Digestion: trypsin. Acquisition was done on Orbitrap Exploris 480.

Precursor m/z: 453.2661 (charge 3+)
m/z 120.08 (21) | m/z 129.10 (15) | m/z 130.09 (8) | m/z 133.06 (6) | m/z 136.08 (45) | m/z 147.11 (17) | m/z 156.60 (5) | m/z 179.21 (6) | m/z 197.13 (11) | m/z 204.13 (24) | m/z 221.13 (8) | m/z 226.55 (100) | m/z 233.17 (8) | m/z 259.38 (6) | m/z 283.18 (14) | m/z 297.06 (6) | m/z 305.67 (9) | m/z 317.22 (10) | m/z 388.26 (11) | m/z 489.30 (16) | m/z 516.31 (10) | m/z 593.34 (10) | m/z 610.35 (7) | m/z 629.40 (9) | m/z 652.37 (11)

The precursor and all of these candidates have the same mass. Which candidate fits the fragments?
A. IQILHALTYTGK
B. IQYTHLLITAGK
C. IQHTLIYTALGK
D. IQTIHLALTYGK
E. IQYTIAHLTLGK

C: IQHTLIYTALGK. The b and y ion matches total 2 for A, 3 for B, 7 for C, 4 for D and 3 for E.

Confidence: 0.99
Interpreted peaks: 129.10 y_1-H2O, 130.09 y_1-NH3, 136.08 immonium Y, 147.11 y_1, 204.13 y_2, 317.22 y_3, 388.26 y_4, 489.30 y_5, 593.34 b_5, 652.37 y_6